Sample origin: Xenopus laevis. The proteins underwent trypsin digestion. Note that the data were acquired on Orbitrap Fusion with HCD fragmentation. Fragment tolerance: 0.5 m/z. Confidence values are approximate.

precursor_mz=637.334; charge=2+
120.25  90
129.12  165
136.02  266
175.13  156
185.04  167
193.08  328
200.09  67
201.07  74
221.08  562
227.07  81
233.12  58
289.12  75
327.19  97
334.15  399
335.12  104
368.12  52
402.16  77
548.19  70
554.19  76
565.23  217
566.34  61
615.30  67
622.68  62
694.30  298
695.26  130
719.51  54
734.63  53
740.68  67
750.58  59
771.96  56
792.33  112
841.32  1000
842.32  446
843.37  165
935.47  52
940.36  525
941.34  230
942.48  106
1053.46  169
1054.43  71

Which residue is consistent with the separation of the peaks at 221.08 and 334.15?
The gap equals 113.07 and corresponds to leucine or isoleucine (L/I), which has a residue mass of 113.08.

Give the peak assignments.
175.13 [y1]; 402.16 [y3]; 565.23 [y4]; 694.30 [y5]; 841.32 [y6]; 940.36 [y7]; 1053.46 [y8]; 221.08 [b2]; 334.15 [b3]; 548.19 [y4-17]; 193.08 [a2]; 136.02 [Imm-Y]; 566.34 [y4 iso1]; 695.26 [y5 iso1]; 842.32 [y6 iso1]; 941.34 [y7 iso1]; 1054.43 [y8 iso1]

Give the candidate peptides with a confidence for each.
{"GYLVFEYNLR": "99%"}

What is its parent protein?
ZP domain-containing protein (XELAEV_18007399mg, A0A974E2A1), residues 72 to 81.